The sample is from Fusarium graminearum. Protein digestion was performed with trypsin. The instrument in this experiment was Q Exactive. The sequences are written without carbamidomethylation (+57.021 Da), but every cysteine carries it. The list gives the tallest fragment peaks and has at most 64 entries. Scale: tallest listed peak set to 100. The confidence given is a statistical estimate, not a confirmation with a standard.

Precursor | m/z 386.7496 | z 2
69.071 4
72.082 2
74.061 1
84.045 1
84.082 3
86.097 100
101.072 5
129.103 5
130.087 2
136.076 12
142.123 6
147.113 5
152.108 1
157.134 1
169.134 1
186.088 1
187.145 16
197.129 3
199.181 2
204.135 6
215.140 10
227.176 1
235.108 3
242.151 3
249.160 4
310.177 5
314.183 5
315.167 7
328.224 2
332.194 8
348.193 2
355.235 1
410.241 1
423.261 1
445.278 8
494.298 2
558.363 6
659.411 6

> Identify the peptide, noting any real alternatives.
ITLLQGK
Reliability: 99%

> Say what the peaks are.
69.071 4 none
72.082 2 none
74.061 1 Imm-T
84.045 1 Imm-Q-NH3
84.082 3 Imm-K-NH3
86.097 100 Imm-L/I
101.072 5 Imm-Q
129.103 5 y1-H2O
130.087 2 y1-NH3
136.076 12 none
142.123 6 none
147.113 5 y1
152.108 1 none
157.134 1 none
169.134 1 none
186.088 1 int QG
187.145 16 a2
197.129 3 b2-H2O
199.181 2 int LL-CO
204.135 6 y2
215.140 10 b2
227.176 1 int LL
235.108 3 none
242.151 3 int LQ
249.160 4 none
310.177 5 none
314.183 5 y3-H2O
315.167 7 y3-NH3
328.224 2 b3
332.194 8 y3
348.193 2 none
355.235 1 int LLQ
410.241 1 none
423.261 1 none
445.278 8 y4
494.298 2 none
558.363 6 y5
659.411 6 y6